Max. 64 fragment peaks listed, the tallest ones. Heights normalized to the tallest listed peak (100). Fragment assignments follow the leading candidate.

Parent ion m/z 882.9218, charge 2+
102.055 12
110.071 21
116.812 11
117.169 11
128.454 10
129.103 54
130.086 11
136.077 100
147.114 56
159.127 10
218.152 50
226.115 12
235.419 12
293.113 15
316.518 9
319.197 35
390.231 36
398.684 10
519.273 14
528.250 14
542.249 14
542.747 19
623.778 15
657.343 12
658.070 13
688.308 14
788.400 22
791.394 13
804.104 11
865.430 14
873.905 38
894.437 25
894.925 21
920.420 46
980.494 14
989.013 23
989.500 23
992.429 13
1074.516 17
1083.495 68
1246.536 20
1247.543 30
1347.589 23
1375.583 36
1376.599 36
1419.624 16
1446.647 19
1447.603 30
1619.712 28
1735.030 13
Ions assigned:
ion	m/z
y1	147.11
y2	218.15
y3	319.20
y4	390.23
y5	519.27
b7	791.39
b8	920.42
b9	1083.50
b9++	542.25
b10	1246.54
b10++	623.78
b11	1375.58
b11++	688.31
b12	1446.65
y1-H2O	129.10
y1-NH3	130.09
y13-NH3	1619.71
precursor-H2O++	873.91
int(EY)	293.11
imm. E	102.06
imm. Y	136.08
b9++ iso1	542.75
b10 iso1	1247.54
Sequence: GAIRDMFEYYEATAK [99%]
Modifications: none; Chemical formula: C79H117N19O25S; Calculated monoisotopic mass: 1763.8189 Da; Error: +5.8 ppm; Backbone bonds with an ion: 8 of 14; From protein: 4Fe-4S ferredoxin-type, iron-sulphur binding domain protein (DEACI_2849, A0A8S0XC87); Protein positions: 493-507; Taxon: Acididesulfobacillus acetoxydans; Precursor neutral mass: 1763.829 Da; Stretches of unproven order: G1-F7

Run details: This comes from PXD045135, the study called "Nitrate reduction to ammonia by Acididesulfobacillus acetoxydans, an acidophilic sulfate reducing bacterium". Organism: Acididesulfobacillus acetoxydans. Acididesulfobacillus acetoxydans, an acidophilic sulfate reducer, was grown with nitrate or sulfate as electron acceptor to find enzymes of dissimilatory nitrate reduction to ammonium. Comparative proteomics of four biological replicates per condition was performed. Sample conditions: strain: DSM 29876; material: cells; medium: anoxic basal medium with glycerol and yeast extract; time: mid-exponential phase; treatment: nitrate as electron acceptor (20 mM nitrate). Proteins were subjected to digestion with trypsin. The measurements used Orbitrap Exploris 480 as the mass spectrometer and HCD for fragmentation.